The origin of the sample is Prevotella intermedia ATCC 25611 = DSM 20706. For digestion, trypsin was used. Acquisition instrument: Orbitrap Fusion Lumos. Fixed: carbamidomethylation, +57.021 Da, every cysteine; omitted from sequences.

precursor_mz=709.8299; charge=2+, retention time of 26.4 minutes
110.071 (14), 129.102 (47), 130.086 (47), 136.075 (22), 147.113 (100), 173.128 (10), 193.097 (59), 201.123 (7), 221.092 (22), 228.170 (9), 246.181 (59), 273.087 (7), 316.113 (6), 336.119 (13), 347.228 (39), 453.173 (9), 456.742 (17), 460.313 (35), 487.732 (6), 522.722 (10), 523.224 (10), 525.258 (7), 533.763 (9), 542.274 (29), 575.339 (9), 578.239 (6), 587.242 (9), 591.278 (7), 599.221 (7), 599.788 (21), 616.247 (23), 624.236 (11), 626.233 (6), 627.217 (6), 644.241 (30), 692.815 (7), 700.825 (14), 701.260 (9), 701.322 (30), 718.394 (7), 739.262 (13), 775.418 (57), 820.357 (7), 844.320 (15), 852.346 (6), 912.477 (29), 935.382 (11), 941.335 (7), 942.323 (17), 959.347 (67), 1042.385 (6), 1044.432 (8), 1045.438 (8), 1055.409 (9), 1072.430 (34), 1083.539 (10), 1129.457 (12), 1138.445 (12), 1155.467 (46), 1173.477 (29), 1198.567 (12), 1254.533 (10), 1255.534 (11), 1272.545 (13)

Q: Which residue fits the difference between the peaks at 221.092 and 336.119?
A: The gap comes to 115.027. The residue that fits is aspartate (D), residue mass 115.027.

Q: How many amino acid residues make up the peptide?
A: Length: 13 residues.

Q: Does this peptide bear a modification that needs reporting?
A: No modifications to list.

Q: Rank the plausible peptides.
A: {"GYDGNHGEDITIK": "99%"}

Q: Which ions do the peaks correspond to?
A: 110.071 (H immonium), 129.102 (y1-H2O), 130.086 (y1-NH3), 136.075 (Y immonium), 147.113 (y1), 193.097 (a2), 221.092 (b2), 336.119 (b3), 456.742 (y8++), 533.763 (y10-NH3++), 542.274 (y10++), 591.278 (y11-NH3++), 599.788 (y11++), 616.247 (a6), 626.233 (b6-H2O), 627.217 (b6-NH3), 644.241 (b6), 700.825 (parent-H2O++), 701.260 (b7), 701.322 (parent-NH3++), 718.394 (y6), 775.418 (y7), 912.477 (y8), 1083.539 (y10), 1198.567 (y11), 1254.533 (b12-H2O), 1255.534 (b12-H2O isotope), 1272.545 (b12)

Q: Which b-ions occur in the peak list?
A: b2, b3, b6, b7 and b12.

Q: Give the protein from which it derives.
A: Peptidase (CTM50_04250, A0A2D3NA62), residues 157 to 169.

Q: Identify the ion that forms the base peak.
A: That's y1 at m/z 147.113, in other words the last residue (K), charge 1+.

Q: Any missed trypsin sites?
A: It has none.